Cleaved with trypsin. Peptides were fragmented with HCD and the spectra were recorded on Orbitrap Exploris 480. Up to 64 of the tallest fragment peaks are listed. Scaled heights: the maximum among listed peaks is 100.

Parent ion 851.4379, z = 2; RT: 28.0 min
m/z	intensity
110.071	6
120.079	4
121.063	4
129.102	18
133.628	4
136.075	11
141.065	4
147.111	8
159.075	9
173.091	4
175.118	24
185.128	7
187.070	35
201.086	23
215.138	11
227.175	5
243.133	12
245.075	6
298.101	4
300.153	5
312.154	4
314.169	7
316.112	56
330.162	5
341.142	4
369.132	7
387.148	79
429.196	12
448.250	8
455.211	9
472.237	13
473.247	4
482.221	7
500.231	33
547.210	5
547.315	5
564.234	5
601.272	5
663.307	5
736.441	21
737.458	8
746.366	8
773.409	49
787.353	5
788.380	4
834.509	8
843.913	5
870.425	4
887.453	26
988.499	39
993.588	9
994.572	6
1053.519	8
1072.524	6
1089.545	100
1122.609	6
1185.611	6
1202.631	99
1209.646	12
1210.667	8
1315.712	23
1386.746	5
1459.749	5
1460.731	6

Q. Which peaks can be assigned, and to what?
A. y10 at 1089.55, y11 at 1202.63, b4 at 387.15, b3 at 316.11, y7 at 773.41, y9 at 988.50, b2 at 187.07, b5 at 500.23, y8 at 887.45, y1 at 175.12, internal EA at 201.09, y12 at 1315.71, a5 at 472.24, internal DEAI at 429.20, internal IT at 215.14, a2 at 159.08, y4 at 448.25, internal AI at 185.13, b5-H2O at 482.22, internal EAI at 314.17, internal DE at 245.08, y11-NH3 at 1185.61, y10-NH3 at 1072.52, y5 at 547.32, internal II at 227.18, y13 at 1386.75, y8-NH3 at 870.43, internal EA-CO at 173.09, b3-H2O at 298.10, internal NPE at 341.14

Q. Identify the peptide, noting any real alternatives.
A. ADEAIITTNPEVSSVR (very high, 99%)

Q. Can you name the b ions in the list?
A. b2, b3, b4 and b5.